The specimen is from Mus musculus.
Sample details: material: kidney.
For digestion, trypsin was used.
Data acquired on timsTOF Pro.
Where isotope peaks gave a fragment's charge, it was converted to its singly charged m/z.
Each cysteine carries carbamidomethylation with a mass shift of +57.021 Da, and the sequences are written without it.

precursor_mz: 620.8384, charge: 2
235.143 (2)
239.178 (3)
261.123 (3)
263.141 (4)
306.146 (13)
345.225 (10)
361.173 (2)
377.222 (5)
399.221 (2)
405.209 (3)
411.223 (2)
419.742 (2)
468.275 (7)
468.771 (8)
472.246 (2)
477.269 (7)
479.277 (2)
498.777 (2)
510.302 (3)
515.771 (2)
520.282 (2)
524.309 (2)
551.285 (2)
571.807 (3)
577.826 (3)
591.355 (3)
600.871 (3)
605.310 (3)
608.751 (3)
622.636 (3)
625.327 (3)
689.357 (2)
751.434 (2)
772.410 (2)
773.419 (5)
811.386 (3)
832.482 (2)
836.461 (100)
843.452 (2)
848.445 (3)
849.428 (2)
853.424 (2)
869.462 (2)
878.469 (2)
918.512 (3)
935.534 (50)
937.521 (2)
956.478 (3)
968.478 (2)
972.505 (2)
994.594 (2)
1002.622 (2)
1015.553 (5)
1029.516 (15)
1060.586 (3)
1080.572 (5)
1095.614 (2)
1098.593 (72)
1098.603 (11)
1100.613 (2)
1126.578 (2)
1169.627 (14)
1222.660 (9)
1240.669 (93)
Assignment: AAYVK(hib)NYGLR (high)
Modified residues: hydroxyisobutyrylation on K5
Calculated monoisotopic mass: 1239.6612 Da
Mass error: +0.9 ppm
Share of listed intensity explained: 70%
Bonds covered: 5 of 9
Taxon: Mus musculus
Annotation:
235.143 (2) <internal YV-CO>
239.178 (3) <?>
261.123 (3) <?>
263.141 (4) <internal YV>
306.146 (13) <b3>
345.225 (10) <y3>
361.173 (2) <?>
377.222 (5) <?>
399.221 (2) <?>
405.209 (3) <b4>
411.223 (2) <?>
419.742 (2) <?>
468.275 (7) <y7^2>
468.771 (8) <?>
472.246 (2) <?>
477.269 (7) <internal YVK(hib)>
479.277 (2) <?>
498.777 (2) <?>
510.302 (3) <?>
515.771 (2) <?>
520.282 (2) <?>
524.309 (2) <?>
551.285 (2) <?>
571.807 (3) <?>
577.826 (3) <?>
591.355 (3) <?>
600.871 (3) <?>
605.310 (3) <y5-NH3>
608.751 (3) <?>
622.636 (3) <?>
625.327 (3) <?>
689.357 (2) <?>
751.434 (2) <?>
772.410 (2) <?>
773.419 (5) <?>
811.386 (3) <?>
832.482 (2) <?>
836.461 (100) <y6>
843.452 (2) <?>
848.445 (3) <?>
849.428 (2) <?>
853.424 (2) <?>
869.462 (2) <?>
878.469 (2) <?>
918.512 (3) <y7-NH3>
935.534 (50) <y7>
937.521 (2) <?>
956.478 (3) <?>
968.478 (2) <?>
972.505 (2) <?>
994.594 (2) <?>
1002.622 (2) <?>
1015.553 (5) <?>
1029.516 (15) <?>
1060.586 (3) <?>
1080.572 (5) <?>
1095.614 (2) <?>
1098.593 (72) <y8>
1098.603 (11) <?>
1100.613 (2) <?>
1126.578 (2) <?>
1169.627 (14) <y9>
1222.660 (9) <?>
1240.669 (93) <precursor>